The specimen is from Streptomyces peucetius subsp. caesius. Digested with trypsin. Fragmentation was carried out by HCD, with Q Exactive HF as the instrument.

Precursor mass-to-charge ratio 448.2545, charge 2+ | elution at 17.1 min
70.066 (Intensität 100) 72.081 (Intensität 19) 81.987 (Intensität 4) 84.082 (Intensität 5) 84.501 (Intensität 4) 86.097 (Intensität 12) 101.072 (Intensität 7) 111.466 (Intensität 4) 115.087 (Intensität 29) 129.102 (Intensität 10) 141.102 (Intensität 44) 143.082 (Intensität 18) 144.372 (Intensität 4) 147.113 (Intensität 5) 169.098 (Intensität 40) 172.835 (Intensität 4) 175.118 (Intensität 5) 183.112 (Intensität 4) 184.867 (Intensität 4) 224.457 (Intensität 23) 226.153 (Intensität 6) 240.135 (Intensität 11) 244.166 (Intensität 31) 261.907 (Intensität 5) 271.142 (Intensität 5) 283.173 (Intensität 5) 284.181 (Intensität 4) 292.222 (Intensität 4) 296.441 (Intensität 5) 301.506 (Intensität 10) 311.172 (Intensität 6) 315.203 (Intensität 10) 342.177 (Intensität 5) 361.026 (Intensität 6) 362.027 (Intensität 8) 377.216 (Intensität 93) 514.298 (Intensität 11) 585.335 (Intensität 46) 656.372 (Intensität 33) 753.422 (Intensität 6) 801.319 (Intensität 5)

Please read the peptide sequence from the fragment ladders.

From precursor m/z 448.2545 and charge 2+, the neutral mass comes to 894.494 Da.

y ladder (C-terminus first), start = water + proton (19.018):
y1 147.113: +128.095 = K
y2 244.166: +97.053 = P
y3 315.203: +71.037 = A
y5 514.298: +199.095 = a gap consistent with A + Q
y6 585.335: +71.037 = A
y7 656.372: +71.037 = A
y8 753.422: +97.050 = P
From the end of the y ladder to the whole peptide (MH+): 142.08 = maybe A + A

Take a proton (1.007) as the start and read the b series from the N-terminus:
b2 143.082: +142.075 = maybe A + A
b3 240.135: +97.053 = P
b4 311.172: +71.037 = A

The steps fix [142.075]PAA[199.095]APK, where a mass stands for residues that they leave open.

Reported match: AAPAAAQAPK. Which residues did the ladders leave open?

- AA: calculated 142.074, observed 142.075
- AQ: calculated 199.096, observed 199.095
Whole peptide: calculated 894.492 Da, measured 894.494.

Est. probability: 99%
Explained peaks: y1 at 147.113 | y2 at 244.166 | y3 at 315.203 | y5 at 514.298 | y6 at 585.335 | y7 at 656.372 | y8 at 753.422 | y8^2 at 377.216 | b2 at 143.082 | b3 at 240.135 | b4 at 311.172 | y1-18 at 129.102 | y2-18 at 226.153 | a2 at 115.087 | internal AP-28 at 141.102 | internal AP at 169.098 | internal AAQ at 271.142 | internal AAAQ at 342.177 | Imm-P at 70.066 | Imm-K-17 at 84.082 | Imm-Q at 101.072